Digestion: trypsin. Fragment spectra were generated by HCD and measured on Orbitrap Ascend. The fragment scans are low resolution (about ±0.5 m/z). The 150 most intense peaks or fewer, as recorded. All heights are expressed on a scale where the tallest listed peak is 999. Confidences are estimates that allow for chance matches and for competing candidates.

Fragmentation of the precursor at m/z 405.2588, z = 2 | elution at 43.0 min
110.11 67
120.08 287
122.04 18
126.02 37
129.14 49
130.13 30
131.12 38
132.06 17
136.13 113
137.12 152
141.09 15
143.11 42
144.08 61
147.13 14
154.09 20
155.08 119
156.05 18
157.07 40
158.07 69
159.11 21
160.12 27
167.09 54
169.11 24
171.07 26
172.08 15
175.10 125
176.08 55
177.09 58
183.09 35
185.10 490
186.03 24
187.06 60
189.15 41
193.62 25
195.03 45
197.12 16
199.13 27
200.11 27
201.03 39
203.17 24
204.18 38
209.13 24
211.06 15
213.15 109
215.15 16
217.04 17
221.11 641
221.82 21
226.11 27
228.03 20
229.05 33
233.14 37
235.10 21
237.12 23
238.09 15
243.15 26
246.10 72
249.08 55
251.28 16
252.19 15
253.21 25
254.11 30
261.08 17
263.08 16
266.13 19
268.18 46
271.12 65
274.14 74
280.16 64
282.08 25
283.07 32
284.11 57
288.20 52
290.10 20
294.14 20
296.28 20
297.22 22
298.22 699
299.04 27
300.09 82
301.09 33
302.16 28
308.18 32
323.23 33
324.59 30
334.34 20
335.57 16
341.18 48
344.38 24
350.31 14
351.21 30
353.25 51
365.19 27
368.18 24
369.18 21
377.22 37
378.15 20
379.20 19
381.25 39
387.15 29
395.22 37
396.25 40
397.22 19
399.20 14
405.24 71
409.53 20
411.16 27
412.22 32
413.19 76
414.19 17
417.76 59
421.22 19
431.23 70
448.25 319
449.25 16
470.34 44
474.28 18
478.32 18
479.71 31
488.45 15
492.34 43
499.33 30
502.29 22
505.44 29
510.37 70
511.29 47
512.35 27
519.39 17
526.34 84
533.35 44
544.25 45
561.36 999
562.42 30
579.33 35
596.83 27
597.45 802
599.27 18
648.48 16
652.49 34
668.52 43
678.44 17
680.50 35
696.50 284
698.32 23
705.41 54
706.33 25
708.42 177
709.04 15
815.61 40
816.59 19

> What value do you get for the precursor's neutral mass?
By the relation M = (m/z − 1.00728) × 2, M is 808.503 Da.

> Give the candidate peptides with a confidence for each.
- IVALDLR[Label:13C(6)15N(4)] (99%)

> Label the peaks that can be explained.
y1+ at 185.10, y2+ at 298.22, y3+ at 413.19, y4+ at 526.34, y5+ at 597.45, y6+ at 696.50, b2+ at 213.15, b3+ at 284.11, y3-H2O+ at 395.22, y5-H2O+ at 579.33, y3+ 13C at 414.19

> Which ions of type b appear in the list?
b2 and b3.